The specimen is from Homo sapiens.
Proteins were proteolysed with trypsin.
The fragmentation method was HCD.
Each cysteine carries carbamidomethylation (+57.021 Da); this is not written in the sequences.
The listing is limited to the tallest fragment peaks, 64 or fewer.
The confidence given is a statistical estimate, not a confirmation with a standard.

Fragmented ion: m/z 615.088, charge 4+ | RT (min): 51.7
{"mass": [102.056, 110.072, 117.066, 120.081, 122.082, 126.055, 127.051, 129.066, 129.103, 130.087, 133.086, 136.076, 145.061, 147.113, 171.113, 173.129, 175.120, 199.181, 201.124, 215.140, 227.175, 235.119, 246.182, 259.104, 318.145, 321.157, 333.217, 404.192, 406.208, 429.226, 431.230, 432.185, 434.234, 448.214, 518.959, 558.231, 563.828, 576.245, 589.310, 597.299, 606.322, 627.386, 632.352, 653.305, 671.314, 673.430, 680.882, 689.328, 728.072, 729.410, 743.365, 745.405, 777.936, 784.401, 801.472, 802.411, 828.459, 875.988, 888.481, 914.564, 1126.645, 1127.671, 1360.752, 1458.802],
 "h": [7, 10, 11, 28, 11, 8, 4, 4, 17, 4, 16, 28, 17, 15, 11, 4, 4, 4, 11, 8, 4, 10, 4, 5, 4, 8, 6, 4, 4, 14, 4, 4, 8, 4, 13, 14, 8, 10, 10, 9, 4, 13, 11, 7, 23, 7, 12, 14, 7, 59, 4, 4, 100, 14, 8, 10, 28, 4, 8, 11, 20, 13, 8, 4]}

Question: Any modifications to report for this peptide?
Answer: No modifications to list.

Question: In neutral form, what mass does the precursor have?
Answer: A neutral mass of 2456.323 Da follows from (m/z − 1.00728) × 4.

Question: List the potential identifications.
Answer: {"GSGGPGYLLTPPPHPDLGAGGLLSVK": "90%"}

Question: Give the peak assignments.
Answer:
147.113,y1 +K
246.182,y2 +V
333.217,y3 +S
673.430,y7
914.564,y10 +LGA
1126.645,y12 +PD
563.828,y12++
632.352,y13++ +H
1360.752,y14 +P
680.882,y14++
729.410,y15++ +P
777.936,y16++ +P
518.959,y16+++
828.459,y17++ +T
145.061,b2 +GS
259.104,b4 +GG
576.245,b7 +PGY
689.328,b8 +L
802.411,b9 +L
129.103,y1-H2O
130.087,y1-NH3
215.140,y4-NH3++
875.988,y18-H2O++
127.051,b2-H2O
558.231,b7-H2O
671.314,b8-H2O
784.401,b9-H2O
117.066,a2
129.066,int(GA)
171.113,int(LG)
173.129,int(LS-CO)
199.181,int(LL-CO)
201.124,int(LS)
227.175,int(LL)
235.119,int(PH)
318.145,int(PGY)
429.226,int(PPPH)
431.230,int(PGYL)
110.072,H immonium
136.076,Y immonium

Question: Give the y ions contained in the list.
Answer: y1, y2, y3, y7, y10, y12, y13, y14, y15, y16 and y17.